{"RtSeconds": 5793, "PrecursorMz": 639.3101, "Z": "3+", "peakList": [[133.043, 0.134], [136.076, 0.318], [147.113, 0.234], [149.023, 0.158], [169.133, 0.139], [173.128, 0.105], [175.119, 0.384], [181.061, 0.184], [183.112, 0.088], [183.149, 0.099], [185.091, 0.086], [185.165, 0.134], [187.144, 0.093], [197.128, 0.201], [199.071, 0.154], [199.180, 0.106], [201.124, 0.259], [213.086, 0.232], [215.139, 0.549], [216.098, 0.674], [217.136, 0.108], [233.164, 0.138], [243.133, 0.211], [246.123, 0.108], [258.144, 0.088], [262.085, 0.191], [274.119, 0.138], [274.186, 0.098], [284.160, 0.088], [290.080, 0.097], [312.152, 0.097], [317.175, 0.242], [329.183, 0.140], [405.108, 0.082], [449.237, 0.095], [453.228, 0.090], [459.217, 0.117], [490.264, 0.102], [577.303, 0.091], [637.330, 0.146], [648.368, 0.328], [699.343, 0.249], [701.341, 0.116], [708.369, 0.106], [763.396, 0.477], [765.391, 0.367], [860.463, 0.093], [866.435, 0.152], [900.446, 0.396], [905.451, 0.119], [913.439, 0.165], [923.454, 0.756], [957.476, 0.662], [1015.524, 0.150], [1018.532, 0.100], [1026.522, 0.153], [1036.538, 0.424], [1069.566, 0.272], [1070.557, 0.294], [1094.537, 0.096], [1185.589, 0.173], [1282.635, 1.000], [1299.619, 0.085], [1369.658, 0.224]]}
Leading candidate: SQLMSSPDLGHDLSSVSR
Assignment confidence: 0.99
Lower-ranked matches: none
Modified residues: none
Chemical formula: C78H130N24O30S
Calculated mass: 1914.9105 Da
Cleavages seen: 11 of 17
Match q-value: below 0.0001
Taxon: Schistosoma mansoni
Precursor neutral mass: 1914.908 Da
Residues the ladder does not order: S1-Q2, M4-S5, L13-S17
What each peak is:
175.12 → y1
199.07 → b2-NH3
216.10 → b2
312.15 → b3-NH3
329.18 → b3
648.37 → y6
763.40 → y7
900.45 → y8
957.48 → y9
1070.56 → y10
1185.59 → y11
1282.64 → y12
1369.66 → y13

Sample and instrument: The sample under study is from Schistosoma mansoni. The protein sample was treated with trypsin for digestion.